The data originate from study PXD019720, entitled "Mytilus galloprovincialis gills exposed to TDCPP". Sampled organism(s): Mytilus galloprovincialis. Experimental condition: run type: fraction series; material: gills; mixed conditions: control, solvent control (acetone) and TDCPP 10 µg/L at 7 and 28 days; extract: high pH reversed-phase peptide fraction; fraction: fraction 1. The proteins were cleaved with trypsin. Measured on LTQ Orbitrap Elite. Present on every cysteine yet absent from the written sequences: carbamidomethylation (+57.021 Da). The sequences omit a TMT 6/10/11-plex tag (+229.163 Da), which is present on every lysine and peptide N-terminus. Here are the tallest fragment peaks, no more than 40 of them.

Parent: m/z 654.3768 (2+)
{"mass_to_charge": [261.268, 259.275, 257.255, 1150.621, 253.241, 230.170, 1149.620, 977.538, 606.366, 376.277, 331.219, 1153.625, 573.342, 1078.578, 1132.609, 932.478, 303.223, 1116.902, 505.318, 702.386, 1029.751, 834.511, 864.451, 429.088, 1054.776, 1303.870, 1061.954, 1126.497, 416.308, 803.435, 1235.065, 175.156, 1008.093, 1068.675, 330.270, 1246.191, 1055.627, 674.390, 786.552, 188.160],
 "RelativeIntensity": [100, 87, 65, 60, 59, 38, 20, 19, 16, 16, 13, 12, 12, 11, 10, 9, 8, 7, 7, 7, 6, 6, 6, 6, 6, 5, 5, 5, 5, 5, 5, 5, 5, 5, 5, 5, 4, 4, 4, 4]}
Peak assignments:
230.170  whole tag
303.223  a1
331.219  b1
376.277  y1
416.308  a2
505.318  y2
573.342  b3
606.366  y3
674.390  a4
702.386  b4
803.435  b5
864.451  y5
932.478  b6
977.538  y6
Sequence: TLEETEK
Confidence: high
Could also be: none
Chemical formula: C51[13C]8H100N10[15N]2O20
Precursor error: +0.3 ppm
Intensity explained: 24%
Bonds covered: 6 of 6
Protein match: SLIT-ROBO Rho GTPase activating protein (MGAL_10B058231, A0A8B6C944)
Taxon: Mytilus galloprovincialis
Measured neutral mass: 1306.739 Da
Stretches of unproven order: none